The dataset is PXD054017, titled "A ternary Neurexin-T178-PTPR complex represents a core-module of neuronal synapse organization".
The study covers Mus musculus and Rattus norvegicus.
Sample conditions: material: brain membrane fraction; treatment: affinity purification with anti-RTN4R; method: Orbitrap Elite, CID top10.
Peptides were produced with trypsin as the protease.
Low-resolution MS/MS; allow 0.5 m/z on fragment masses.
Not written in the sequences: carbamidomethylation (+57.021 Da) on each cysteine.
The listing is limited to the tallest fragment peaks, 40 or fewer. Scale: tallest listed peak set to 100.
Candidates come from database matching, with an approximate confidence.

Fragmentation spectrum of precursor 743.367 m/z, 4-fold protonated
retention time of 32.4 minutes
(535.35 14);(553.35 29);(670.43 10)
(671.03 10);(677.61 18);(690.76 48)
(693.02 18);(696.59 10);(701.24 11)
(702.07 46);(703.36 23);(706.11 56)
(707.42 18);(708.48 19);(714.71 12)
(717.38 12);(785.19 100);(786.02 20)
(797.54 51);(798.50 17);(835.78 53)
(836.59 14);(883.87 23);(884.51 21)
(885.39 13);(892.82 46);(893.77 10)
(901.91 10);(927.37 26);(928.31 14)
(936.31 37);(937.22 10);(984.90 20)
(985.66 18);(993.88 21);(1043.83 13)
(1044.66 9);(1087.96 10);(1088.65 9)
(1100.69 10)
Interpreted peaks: 535.35 (b5-H2O) | 553.35 (b5) | 693.02 (b13-H2O++) | 702.07 (b13++) | 706.11 (y12++) | 785.19 (y14++) | 797.54 (b7) | 798.50 (b7 13C) | 835.78 (y15++) | 884.51 (b8) | 885.39 (b8 13C) | 892.82 (y16++) | 936.31 (y17++) | 993.88 (y18++) | 1087.96 (y20++) | 1100.69 (b10)
Possible sequences: {"[Gln->pyro-Glu]-QRPTSPFSTDSNTSAAQNQSQRPRPTK": 0.99}
Chemical formula: C122H196N42O45
Theoretical neutral mass: 2969.4340 Da
Share of listed intensity explained: 58%
Bonds covered: 9 of 26
Measured neutral mass: 2969.439 Da
Order not shown by the fragments: Q1-S5, P6-F7, S14-A15, A16-K27